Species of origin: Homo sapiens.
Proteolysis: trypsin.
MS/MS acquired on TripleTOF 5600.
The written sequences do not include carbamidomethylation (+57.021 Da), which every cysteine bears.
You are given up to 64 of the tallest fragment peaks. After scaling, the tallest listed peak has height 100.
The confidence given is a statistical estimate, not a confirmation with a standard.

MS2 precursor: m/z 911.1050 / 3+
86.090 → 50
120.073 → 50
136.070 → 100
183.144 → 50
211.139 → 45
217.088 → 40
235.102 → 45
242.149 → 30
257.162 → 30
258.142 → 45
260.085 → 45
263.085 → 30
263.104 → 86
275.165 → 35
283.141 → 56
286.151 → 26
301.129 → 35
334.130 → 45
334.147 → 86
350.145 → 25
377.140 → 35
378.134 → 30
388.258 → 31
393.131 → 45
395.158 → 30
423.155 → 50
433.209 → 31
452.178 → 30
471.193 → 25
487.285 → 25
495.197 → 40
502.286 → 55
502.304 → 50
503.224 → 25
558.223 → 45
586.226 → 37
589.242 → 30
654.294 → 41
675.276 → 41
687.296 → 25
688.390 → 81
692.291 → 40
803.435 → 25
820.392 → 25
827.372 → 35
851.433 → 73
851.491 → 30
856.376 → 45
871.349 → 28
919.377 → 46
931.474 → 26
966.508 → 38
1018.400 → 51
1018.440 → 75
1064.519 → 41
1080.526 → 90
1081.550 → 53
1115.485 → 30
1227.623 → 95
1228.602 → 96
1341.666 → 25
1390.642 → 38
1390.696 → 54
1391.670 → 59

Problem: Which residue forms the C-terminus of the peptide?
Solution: That is lysine (K).

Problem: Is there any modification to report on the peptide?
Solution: Negative.

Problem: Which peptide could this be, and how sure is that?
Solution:
1. FDAVSGDYYPIIYFNDYWNLQK, probability 0.99

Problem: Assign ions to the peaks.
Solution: 257.162 y2-H2O+, 258.142 y2-NH3+, 263.104 b2+, 334.147 b3+, 388.258 y3+, 423.155 internal SGDY, 433.209 b4+, 502.304 y4+, 688.390 y5+, 692.291 b7+, 851.433 y6+, 1018.400 b9+, 1080.526 y8+, 1115.485 b10+, 1341.666 b12+, 1390.642 y10+